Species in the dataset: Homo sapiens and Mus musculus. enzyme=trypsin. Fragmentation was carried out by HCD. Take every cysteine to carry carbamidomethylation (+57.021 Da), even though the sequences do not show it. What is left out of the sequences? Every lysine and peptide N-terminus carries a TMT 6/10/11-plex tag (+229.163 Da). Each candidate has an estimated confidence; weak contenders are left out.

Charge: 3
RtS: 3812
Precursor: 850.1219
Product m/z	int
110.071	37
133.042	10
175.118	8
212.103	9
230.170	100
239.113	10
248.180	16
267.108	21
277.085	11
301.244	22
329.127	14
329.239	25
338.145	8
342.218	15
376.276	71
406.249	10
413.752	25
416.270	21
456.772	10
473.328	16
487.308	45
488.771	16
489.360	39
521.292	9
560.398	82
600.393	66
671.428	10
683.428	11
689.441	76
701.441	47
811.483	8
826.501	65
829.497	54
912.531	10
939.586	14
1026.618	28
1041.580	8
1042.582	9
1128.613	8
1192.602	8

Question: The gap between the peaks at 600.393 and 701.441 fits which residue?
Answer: A gap of 101.048 fits threonine (T), residue mass 101.048.

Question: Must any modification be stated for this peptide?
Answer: Yes, the peptide carries oxidation on M7.

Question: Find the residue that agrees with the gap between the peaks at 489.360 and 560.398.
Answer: Taking the difference yields 71.038, in agreement with alanine (A), residue mass 71.037.

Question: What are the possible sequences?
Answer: VSALTQM[Oxidation]ESACVSIHEALK
Reliability: high, 99%

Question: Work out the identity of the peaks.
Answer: 376.276 -> y1 | 489.360 -> y2 | 560.398 -> y3 | 689.441 -> y4 | 826.501 -> y5 | 413.752 -> y5²⁺ | 939.586 -> y6 | 1026.618 -> y7 | 329.239 -> b1 | 416.270 -> b2 | 487.308 -> b3 | 600.393 -> b4 | 701.441 -> b5 | 829.497 -> b6 | 1192.602 -> b9 | 671.428 -> y4-H2O | 683.428 -> b5-H2O | 811.483 -> b6-H2O | 912.531 -> b7-CH4SO | 1041.580 -> b8-CH4SO | 1128.613 -> b9-CH4SO | 301.244 -> a1 | 239.113 -> internal HE-CO | 267.108 -> internal HE | 277.085 -> internal M[Oxidation]E | 338.145 -> internal HEA | 110.071 -> imm H | 133.042 -> imm C(cam) | 230.170 -> intact tag | 1042.582 -> b8-CH4SO isotope

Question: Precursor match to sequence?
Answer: theoretical_mz=850.1220; error=-0.1 ppm.

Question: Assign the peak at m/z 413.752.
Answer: m/z 413.752 is identified as y5²⁺, representing the last 5 residues (HEALK), charge 2+.

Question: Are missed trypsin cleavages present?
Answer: Missed cleavages: none.

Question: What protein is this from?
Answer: Transmembrane emp24 domain-containing protein 7 (TMED7, Q9Y3B3, Homo sapiens), residues 141 to 159; it is shared, with other genes numbering 2.